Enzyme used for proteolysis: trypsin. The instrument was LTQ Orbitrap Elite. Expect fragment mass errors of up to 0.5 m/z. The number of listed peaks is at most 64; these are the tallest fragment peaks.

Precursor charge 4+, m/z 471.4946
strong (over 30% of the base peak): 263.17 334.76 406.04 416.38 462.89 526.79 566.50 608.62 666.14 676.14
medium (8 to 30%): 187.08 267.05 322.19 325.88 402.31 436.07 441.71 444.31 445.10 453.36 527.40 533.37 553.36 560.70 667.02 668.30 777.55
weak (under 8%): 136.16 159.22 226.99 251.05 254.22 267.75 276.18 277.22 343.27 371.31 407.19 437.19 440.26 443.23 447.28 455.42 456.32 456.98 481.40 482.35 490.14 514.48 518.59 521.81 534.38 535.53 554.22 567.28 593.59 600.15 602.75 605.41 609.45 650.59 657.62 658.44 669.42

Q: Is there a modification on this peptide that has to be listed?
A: None.

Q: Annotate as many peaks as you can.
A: 322.19 = y2 +FR, 436.07 = y3 +N, 533.37 = y4 +P, 777.55 = y6 +PF, 453.36 = y7 2+ +K, 526.79 = y8 2+ +F, 608.62 = y9 2+ +Y, 406.04 = y9 3+, 666.14 = y10 2+ +D, 566.50 = y13 3+ +RPL, 187.08 = b2 +GE, 343.27 = b3 +R, 440.26 = b4 +P, 553.36 = b5 +L, 668.30 = b6 +D, 334.76 = b6 2+, 416.38 = b7 2+ +Y, 676.14 = b11 2+, 444.31 = y10 3+ or y7-H2O 2+, 136.16 = Imm-Y, 437.19 = y3 M+1, 534.38 = y4 M+1, 554.22 = b5 M+1, 669.42 = b6 M+1

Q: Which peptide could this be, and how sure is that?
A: GERPLDYFKPFPNFR
Confidence in the match: very strong

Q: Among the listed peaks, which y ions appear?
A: y2, y3, y4, y6, y7, y8, y9, y10 and y13.